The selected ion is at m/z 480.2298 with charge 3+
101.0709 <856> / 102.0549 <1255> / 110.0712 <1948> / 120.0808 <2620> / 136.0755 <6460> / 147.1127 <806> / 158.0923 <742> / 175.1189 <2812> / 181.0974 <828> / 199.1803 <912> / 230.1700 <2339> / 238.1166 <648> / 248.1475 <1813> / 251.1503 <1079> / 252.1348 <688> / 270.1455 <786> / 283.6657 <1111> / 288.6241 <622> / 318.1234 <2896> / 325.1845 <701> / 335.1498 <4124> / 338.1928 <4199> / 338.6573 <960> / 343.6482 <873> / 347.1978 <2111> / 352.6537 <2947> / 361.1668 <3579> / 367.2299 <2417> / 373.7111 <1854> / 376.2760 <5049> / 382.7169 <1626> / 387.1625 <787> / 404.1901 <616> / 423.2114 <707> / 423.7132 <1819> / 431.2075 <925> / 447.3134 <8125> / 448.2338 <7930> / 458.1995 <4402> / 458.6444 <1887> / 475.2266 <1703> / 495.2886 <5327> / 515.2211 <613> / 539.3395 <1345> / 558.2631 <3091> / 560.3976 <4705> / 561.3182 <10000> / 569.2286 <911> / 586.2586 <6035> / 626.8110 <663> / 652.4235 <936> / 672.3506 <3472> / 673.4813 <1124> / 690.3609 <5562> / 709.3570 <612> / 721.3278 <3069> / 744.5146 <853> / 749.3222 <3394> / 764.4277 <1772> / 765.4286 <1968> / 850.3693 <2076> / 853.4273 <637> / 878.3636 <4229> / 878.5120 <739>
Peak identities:
| m/z | ion |
|---|---|
| 175.12 | y1 |
| 335.15 | y2 |
| 448.23 | y3 |
| 561.32 | y4 |
| 690.36 | y5 |
| 853.43 | y6 |
| 626.81 | y9^2 |
| 458.20 | b4 |
| 586.26 | b5 |
| 749.32 | b6 |
| 878.36 | b7 |
| 158.09 | y1-NH3 |
| 318.12 | y2-NH3 |
| 431.21 | y3-NH3 |
| 672.35 | y5-H2O |
| 569.23 | b5-NH3 |
| 558.26 | a5 |
| 721.33 | a6 |
| 850.37 | a7 |
| 387.16 | int(DRD) |
| 515.22 | int(DRDQ) |
| 101.07 | Q immonium |
| 102.05 | E immonium |
| 136.08 | Y immonium |
Rank 1: ADRDQYELLC(cam)R [0.99]
Elemental formula: C59H95N19O21S; Theoretical neutral mass: 1437.6671 Da; Precursor mass error: +0.4 ppm; Explained intensity: 50%; Bond coverage: 8 of 10; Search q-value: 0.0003; Protein's organism: Felis catus; Precursor neutral mass: 1437.668 Da; Stretches of unproven order: A1-D2, R3-D4

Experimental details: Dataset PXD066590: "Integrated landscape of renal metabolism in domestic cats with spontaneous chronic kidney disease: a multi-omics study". The sample was sourced from Felis catus. Sample details: material: kidney medulla. Cleaved with trypsin. MS/MS acquired on Orbitrap Fusion Lumos.